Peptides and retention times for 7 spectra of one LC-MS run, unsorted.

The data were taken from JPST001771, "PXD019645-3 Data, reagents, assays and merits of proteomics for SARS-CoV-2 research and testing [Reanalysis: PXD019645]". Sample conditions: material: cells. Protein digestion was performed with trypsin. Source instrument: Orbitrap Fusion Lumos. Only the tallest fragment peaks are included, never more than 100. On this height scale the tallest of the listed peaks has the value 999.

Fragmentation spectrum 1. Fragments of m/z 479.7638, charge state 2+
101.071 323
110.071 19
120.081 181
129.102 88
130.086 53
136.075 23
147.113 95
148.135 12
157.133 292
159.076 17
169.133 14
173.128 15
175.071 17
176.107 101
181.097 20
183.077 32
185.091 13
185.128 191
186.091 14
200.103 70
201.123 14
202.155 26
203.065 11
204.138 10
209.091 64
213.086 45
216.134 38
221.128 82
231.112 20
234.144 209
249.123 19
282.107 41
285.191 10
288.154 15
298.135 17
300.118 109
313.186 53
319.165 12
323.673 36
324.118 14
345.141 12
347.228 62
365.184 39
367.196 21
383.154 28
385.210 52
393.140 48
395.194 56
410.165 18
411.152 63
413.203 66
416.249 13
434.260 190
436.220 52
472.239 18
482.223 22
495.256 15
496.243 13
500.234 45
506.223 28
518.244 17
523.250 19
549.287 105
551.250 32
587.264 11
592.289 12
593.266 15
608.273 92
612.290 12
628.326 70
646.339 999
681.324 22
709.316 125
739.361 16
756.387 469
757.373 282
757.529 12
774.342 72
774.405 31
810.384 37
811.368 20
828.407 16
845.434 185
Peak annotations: 147.11 (y1), 234.14 (y2), 347.23 (y3), 434.26 (y4), 549.29 (y5), 646.34 (y6), 323.67 (y6++), 845.43 (y8), 185.13 (b2), 313.19 (b3), 129.10 (y1-H2O), 130.09 (y1-NH3), 216.13 (y2-H2O), 416.25 (y4-H2O), 628.33 (y6-H2O), 756.39 (y7-H2O), 757.37 (y7-NH3), 828.41 (y8-NH3), 157.13 (a2), 285.19 (a3), 173.13 (SL-CO internal), 175.07 (DS-CO internal), 185.09 (PD-CO internal), 200.10 (AQ internal), 201.12 (SL internal), 203.07 (DS internal), 213.09 (PD internal), 282.11 (PDS-H2O internal), 288.15 (SLS internal), 300.12 (PDS internal), 413.20 (PDSL internal), 500.23 (PDSLS internal), 101.07 (Q immonium)
Top candidate: LAQPDSLSK - 0.99
RT: 5.0 min

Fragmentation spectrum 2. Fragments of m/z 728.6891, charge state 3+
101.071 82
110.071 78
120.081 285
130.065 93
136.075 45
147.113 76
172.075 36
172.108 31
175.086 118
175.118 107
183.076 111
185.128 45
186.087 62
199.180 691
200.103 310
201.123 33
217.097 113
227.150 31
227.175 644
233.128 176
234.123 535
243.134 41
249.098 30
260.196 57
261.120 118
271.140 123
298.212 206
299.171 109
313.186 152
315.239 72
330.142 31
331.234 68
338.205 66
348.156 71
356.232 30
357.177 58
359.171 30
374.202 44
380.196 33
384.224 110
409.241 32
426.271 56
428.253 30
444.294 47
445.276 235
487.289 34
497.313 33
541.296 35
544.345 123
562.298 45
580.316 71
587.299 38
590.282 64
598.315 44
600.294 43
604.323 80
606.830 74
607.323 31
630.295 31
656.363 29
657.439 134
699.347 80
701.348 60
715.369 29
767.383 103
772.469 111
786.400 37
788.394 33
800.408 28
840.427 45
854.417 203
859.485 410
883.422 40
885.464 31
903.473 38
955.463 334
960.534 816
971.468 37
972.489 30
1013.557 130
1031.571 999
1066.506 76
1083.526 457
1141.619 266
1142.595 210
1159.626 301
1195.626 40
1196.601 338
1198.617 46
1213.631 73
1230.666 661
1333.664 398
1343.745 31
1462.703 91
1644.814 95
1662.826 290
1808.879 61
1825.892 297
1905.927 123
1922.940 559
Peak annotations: 175.12 (y1), 444.29 (y4), 604.32 (y5), 767.38 (y6), 854.42 (y7), 955.46 (y8), 1083.53 (y9), 1196.60 (y10), 1333.66 (y11), 1462.70 (y12), 788.39 (y13++), 1662.83 (y14), 1825.89 (y15), 1922.94 (y16), 359.17 (b3), 587.30 (y5-NH3), 1066.51 (y9-NH3), 1644.81 (y14-H2O), 1808.88 (y15-NH3), 1905.93 (y16-NH3), 234.12 (a2), 330.14 (PYS-H2O internal), 348.16 (PYS internal), 590.28 (PYSLE internal), 101.07 (Q immonium), 110.07 (H immonium), 120.08 (F immonium), 136.08 (Y immonium)
Top candidate: NFPYSLEHLQTSYC[+57.0215]GLVR - 0.99
RT: 12.4 min

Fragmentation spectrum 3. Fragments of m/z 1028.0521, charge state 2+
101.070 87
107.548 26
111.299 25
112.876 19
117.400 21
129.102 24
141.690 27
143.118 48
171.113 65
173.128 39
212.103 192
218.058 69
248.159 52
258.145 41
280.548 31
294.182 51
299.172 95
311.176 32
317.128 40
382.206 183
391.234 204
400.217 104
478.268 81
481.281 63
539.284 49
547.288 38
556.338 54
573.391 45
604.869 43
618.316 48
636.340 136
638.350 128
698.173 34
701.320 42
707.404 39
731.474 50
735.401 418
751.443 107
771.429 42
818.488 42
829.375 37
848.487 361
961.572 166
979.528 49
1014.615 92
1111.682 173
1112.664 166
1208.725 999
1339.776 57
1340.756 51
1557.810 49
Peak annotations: 248.16 (y2), 573.39 (y5), 731.47 (y7), 818.49 (y8), 1014.62 (y10), 1111.68 (y11), 556.34 (y11++), 1208.73 (y12), 604.87 (y12++), 1339.78 (y13), 171.11 (b2), 299.17 (b3), 400.22 (b4), 129.10 (y1-H2O), 382.21 (b4-H2O), 481.28 (b5-H2O), 539.28 (b6-NH3), 829.38 (b8-H2O), 143.12 (a2), 218.06 (GC[+57.0215] internal), 258.15 (TVG internal), 294.18 (PPV internal), 317.13 (VGC[+57.0215] internal), 391.23 (PPPV internal), 478.27 (PPPVS internal), 101.07 (Q immonium)
Top candidate: GLQTVGC[+57.0215]MPPPVSSAVILTK - 0.99
RT: 13.6 min

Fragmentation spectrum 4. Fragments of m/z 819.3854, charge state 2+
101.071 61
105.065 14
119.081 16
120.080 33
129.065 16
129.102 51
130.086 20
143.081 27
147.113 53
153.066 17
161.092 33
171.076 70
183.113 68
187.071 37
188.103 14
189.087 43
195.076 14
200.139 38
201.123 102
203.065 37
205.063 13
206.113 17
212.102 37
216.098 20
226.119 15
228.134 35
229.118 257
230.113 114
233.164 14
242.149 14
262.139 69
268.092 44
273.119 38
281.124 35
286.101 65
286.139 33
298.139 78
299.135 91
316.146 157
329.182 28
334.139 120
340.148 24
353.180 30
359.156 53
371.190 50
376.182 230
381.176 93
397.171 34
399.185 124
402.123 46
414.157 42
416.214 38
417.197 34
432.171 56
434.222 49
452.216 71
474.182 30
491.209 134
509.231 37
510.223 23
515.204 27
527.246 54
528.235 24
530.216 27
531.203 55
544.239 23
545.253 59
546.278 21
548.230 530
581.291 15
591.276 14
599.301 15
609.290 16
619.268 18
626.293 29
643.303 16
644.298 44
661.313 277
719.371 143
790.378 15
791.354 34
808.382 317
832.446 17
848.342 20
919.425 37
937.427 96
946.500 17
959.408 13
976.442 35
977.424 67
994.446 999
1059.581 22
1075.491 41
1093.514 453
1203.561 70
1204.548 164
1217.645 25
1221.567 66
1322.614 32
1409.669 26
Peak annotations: 147.11 (y1), 262.14 (y2), 376.18 (y3), 491.21 (y4), 548.23 (y5), 661.31 (y6), 808.38 (y7), 937.43 (y8), 994.45 (y9), 1093.51 (y10), 1221.57 (y11), 1322.61 (y12), 229.12 (b2), 316.15 (b3), 417.20 (b4), 545.25 (b5), 129.10 (y1-H2O), 130.09 (y1-NH3), 359.16 (y3-NH3), 474.18 (y4-NH3), 530.22 (y5-H2O), 531.20 (y5-NH3), 643.30 (y6-H2O), 790.38 (y7-H2O), 791.35 (y7-NH3), 976.44 (y9-H2O), 977.42 (y9-NH3), 1203.56 (y11-H2O), 1204.55 (y11-NH3), 298.14 (b3-H2O), 399.19 (b4-H2O), 527.25 (b5-H2O), 201.12 (a2), 161.09 (ST-CO internal), 171.08 (ST-H2O internal), 187.07 (GE internal), 189.09 (ST internal), 200.14 (QV-CO internal), 203.07 (DS internal), 212.10 (TQ-H2O internal), 228.13 (QV internal), 230.11 (TQ internal), 286.14 (VGE internal), 329.18 (TQV internal), 334.14 (GEF internal), 402.12 (GDND internal), 416.21 (STQV internal), 432.17 (DSTQ internal), 101.07 (Q immonium), 120.08 (F immonium)
Top candidate: LDSTQVGEFLGDNDK - 0.99
RT: 11.5 min

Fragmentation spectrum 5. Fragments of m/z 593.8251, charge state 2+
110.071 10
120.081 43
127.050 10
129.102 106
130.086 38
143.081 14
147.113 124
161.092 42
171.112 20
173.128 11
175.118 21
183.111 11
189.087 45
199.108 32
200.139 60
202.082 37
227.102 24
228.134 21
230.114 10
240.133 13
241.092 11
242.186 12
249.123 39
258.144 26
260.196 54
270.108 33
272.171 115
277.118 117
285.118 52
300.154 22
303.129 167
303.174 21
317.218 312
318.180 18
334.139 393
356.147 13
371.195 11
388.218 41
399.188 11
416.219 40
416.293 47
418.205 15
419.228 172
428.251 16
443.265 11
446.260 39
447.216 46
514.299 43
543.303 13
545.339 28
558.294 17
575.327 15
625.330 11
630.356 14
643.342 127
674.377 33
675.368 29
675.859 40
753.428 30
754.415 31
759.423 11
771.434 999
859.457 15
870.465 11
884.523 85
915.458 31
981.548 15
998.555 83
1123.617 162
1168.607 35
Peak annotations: 147.11 (y1), 416.29 (y3), 545.34 (y4), 674.38 (y5), 771.43 (y6), 884.52 (y7), 998.56 (y8), 543.30 (y9++), 189.09 (b2), 303.13 (b3), 416.22 (b4), 129.10 (y1-H2O), 130.09 (y1-NH3), 753.43 (y6-H2O), 754.42 (y6-NH3), 981.55 (y8-NH3), 285.12 (b3-H2O), 399.19 (b4-NH3), 161.09 (a2), 388.22 (a4), 199.11 (PE-CO internal), 200.14 (NL-CO internal), 202.08 (SN internal), 227.10 (PE internal), 228.13 (NL internal), 356.15 (PEE internal), 625.33 (PEELR internal)
Top candidate: TSNLPEELRK - 0.98
RT: 5.0 min

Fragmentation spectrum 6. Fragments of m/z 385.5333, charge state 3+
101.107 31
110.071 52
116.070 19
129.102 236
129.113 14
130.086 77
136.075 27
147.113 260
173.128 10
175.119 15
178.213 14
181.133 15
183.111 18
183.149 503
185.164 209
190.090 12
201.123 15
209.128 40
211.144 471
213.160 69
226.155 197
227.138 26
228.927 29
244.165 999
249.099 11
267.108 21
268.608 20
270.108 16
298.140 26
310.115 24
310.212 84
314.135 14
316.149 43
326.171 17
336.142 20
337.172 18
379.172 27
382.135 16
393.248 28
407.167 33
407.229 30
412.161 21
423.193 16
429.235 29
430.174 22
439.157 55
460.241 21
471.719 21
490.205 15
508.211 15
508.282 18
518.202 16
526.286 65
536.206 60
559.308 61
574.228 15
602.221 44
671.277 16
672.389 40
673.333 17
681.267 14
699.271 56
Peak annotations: 147.11 (y1), 244.17 (y2), 407.23 (y3), 673.33 (y5), 337.17 (y5++), 423.19 (y7++), 471.72 (y8++), 213.16 (b2), 310.21 (b3), 129.10 (y1-H2O), 130.09 (y1-NH3), 226.16 (y2-H2O), 227.14 (y2-NH3), 185.16 (a2), 183.15 (LP-CO internal), 211.14 (LP internal), 249.10 (HE-H2O internal), 267.11 (HE internal), 270.11 (PGD internal), 310.12 (GDH internal), 382.14 (DHE internal), 407.17 (PGDH internal), 412.16 (HEY-H2O internal), 430.17 (HEY internal), 439.16 (GDHE internal), 536.21 (PGDHE internal), 699.27 (PGDHEY internal), 101.11 (K immonium), 110.07 (H immonium), 136.08 (Y immonium)
Top candidate: VLPGDHEYPK - 0.99
RT: 4.7 min

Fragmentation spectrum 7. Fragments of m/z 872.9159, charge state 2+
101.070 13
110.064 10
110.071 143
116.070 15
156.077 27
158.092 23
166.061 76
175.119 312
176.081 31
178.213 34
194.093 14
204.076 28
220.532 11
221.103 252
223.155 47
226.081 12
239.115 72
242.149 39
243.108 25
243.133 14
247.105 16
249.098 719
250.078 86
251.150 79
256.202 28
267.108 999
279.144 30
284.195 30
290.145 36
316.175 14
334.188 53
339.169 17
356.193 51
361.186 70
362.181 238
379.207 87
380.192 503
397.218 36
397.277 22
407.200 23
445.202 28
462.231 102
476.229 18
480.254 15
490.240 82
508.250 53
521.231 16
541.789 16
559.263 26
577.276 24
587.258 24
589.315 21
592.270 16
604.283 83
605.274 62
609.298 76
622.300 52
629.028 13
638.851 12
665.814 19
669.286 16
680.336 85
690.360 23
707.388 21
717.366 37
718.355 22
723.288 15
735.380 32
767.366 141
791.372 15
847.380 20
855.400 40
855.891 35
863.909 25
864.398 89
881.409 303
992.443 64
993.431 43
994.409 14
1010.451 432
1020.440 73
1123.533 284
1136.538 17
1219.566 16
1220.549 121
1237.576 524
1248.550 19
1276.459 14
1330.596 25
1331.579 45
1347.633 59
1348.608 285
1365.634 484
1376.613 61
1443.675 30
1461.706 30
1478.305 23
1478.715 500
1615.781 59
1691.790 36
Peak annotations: 175.12 (y1), 290.15 (y2), 361.19 (y3), 462.23 (y4), 609.30 (y5), 680.34 (y6), 767.37 (y7), 881.41 (y8), 1010.45 (y9), 1123.53 (y10), 1237.58 (y11), 1365.63 (y12), 1478.72 (y13), 1615.78 (y14), 267.11 (b2), 380.19 (b3), 508.25 (b4), 622.30 (b5), 735.38 (b6), 1136.54 (b10), 158.09 (y1-NH3), 445.20 (y4-NH3), 592.27 (y5-NH3), 992.44 (y9-H2O), 993.43 (y9-NH3), 1219.57 (y11-H2O), 1220.55 (y11-NH3), 1347.63 (y12-H2O), 1348.61 (y12-NH3), 1461.71 (y13-NH3), 249.10 (b2-H2O), 362.18 (b3-H2O), 490.24 (b4-H2O), 604.28 (b5-H2O), 605.27 (b5-NH3), 717.37 (b6-H2O), 718.36 (b6-NH3), 239.12 (a2), 480.25 (a4), 863.91 (prec-H2O++), 864.40 (prec-NH3++), 223.16 (HL-CO internal), 242.15 (LQ internal), 243.11 (QN internal), 243.13 (LE internal), 251.15 (HL internal), 356.19 (LQN internal), 379.21 (HLQ internal), 101.07 (Q immonium), 110.07 (H immonium)
Top candidate: EHLQNLENSAFTADR - 0.99
RT: 7.7 min